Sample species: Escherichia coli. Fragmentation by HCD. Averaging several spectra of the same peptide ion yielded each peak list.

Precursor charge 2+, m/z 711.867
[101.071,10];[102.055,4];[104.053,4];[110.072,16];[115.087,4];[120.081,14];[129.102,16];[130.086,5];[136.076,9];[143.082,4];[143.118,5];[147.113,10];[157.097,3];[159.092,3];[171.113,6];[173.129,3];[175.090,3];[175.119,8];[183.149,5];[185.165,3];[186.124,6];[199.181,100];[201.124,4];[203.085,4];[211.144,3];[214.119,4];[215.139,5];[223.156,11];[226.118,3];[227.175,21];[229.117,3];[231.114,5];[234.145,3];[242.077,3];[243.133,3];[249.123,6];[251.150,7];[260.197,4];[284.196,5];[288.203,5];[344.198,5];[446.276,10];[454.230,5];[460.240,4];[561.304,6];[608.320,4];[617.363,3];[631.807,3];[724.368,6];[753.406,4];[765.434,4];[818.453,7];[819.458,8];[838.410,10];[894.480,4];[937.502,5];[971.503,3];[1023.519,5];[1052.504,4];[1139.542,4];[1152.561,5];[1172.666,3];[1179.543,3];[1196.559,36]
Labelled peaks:
y1 +K: 147.113
y2 +L: 260.197
y3 +W: 446.276
y4 +D: 561.304
y5 +Y: 724.368
y6 +N: 838.410
y8 +DV: 1052.504
y9 +S: 1139.542
y10 +G: 1196.559
b2 +LI: 227.175
b3 +G: 284.196
y1-H2O: 129.102
y1-NH3: 130.086
y7-H2O^2+: 460.240
y10-NH3: 1179.543
a2: 199.181
int IG-CO: 143.118
int IG: 171.113
int VN-CO: 186.124
int VN: 214.119
imm(Y): 136.076
imm(W): 159.092
Likeliest peptide: LIGSDVNYDWLK (prob. 99%)
PTMs: none; Share of listed intensity explained: 57%; Bond coverage: 9 of 11; Protein: N5-carboxyaminoimidazole ribonucleotide synthase (purK, P09029); Taxon: Escherichia coli